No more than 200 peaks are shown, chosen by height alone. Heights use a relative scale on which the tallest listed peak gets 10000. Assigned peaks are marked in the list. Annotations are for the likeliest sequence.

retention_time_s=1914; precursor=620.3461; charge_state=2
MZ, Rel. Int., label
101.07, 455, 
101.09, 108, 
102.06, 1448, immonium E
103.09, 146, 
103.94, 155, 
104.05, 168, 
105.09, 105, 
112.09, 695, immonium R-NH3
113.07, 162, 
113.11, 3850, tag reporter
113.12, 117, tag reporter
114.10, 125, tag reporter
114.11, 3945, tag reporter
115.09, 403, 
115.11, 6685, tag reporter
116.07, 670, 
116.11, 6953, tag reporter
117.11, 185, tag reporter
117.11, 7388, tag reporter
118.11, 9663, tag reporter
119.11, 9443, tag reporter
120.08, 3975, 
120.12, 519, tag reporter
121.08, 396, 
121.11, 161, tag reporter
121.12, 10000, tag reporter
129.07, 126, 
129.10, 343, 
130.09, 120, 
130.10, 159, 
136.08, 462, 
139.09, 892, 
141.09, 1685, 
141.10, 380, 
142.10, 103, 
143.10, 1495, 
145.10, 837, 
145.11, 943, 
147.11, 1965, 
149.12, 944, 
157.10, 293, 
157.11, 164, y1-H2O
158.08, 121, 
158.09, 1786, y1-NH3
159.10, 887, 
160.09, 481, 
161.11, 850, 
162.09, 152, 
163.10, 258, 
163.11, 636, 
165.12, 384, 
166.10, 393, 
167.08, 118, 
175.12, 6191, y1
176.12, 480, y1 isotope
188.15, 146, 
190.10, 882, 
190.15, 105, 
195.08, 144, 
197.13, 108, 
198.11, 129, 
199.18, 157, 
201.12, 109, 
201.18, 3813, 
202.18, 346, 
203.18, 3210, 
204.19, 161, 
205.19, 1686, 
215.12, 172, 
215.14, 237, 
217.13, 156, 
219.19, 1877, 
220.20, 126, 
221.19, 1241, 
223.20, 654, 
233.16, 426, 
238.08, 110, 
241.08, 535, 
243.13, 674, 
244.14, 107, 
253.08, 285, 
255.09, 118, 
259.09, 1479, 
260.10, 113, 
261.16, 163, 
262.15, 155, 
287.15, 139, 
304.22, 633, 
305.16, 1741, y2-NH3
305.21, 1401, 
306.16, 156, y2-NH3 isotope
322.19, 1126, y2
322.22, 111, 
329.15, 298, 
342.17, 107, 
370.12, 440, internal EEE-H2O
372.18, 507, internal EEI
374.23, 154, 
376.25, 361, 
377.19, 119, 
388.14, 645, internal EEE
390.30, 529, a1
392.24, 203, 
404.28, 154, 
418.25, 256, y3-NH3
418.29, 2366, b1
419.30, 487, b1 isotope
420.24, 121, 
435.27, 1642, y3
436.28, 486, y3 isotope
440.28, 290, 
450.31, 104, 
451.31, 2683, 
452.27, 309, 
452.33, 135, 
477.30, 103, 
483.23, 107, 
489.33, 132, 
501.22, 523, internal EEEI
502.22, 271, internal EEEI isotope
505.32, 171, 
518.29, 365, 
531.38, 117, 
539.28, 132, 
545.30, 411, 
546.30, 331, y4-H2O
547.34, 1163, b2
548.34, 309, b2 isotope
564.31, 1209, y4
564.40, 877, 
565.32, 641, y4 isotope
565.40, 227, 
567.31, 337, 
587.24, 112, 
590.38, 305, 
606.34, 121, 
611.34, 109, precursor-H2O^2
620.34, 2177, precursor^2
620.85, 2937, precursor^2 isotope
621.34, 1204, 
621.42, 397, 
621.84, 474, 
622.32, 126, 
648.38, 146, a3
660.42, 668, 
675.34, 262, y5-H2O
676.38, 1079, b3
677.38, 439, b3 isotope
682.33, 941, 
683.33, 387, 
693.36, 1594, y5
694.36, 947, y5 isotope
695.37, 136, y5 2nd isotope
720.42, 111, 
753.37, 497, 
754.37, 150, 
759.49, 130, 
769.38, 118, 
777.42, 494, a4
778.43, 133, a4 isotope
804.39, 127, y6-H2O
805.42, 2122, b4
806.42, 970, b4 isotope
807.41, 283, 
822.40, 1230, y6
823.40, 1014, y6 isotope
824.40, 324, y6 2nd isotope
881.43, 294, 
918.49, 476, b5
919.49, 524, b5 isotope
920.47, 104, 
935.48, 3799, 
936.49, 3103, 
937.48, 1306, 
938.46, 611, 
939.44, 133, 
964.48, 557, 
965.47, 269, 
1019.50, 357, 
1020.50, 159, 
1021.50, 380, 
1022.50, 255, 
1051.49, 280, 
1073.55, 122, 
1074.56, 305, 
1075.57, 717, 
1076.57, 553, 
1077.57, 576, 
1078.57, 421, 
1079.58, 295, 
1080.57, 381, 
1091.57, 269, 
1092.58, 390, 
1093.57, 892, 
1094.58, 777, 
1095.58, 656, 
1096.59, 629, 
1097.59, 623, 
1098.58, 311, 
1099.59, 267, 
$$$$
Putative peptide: [+304.2054]-LEEEIFR (confidence 99%)
PTMs: an iTRAQ 8-plex tag on the N-terminus
Precursor error: -3.0 ppm
Matched intensity: 57%
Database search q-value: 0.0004
Protein match: Transposase (MAE_53220, B0JYA6)
Residues: 39-45
Protein's organism: Microcystis aeruginosa
Order not fixed by the main ion series: none

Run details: The material is from Microcystis aeruginosa. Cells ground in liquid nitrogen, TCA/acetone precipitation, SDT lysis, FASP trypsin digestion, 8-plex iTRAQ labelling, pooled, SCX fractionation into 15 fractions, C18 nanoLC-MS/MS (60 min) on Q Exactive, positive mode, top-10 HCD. Experimental condition: strain: FACHB-905; material: cells; medium: BG-11 with varied phosphorus; time: 7 days; mixed conditions: phosphorus 5.4 mg/L (2 replicates), 0.054 mg/L (3 replicates), 0 mg/L (3 replicates); fraction: SCX fraction 5. The enzyme used for digestion was trypsin. Peptides were fragmented with HCD and the spectra were recorded on Q Exactive HF.